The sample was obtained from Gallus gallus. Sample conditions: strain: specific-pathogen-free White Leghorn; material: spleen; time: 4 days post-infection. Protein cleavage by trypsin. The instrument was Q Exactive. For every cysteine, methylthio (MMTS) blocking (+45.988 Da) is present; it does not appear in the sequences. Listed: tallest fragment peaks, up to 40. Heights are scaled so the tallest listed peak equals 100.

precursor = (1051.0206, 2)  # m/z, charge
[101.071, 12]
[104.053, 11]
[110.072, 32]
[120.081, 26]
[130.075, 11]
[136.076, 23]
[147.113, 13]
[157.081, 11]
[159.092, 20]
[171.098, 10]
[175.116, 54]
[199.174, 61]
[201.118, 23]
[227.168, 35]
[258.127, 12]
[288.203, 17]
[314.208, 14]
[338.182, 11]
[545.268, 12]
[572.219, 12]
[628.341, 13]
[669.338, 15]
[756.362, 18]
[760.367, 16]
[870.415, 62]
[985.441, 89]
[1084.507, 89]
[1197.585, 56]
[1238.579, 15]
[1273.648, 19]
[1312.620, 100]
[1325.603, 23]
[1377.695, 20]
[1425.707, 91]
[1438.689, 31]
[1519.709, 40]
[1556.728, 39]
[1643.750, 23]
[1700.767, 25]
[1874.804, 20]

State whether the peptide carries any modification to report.
No reportable modification.

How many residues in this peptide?
19 residues long.

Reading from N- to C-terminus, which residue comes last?
Arginine, written R.

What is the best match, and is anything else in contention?
LLSSGSMLDLVDNSSMLYR [99%]

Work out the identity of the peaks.
104.053 [immonium M] | 136.076 [immonium Y] | 175.116 [y1+] | 314.208 [b3+] | 338.182 [y2+] | 669.338 [y5+] | 756.362 [y6+] | 870.415 [y7+] | 985.441 [y8+] | 1084.507 [y9+] | 1197.585 [y10+] | 1312.620 [y11+] | 1425.707 [y12+] | 1519.709 [b15+] | 1556.728 [y13+] | 1643.750 [y14+] | 1700.767 [y15+]

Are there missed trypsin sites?
Zero missed sites.

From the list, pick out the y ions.
y1, y2, y5, y6, y7, y8, y9, y10, y11, y12, y13, y14 and y15.

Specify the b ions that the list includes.
b3 and b15.

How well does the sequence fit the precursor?
A theoretical m/z of 1051.0188 puts the error at +1.7 ppm.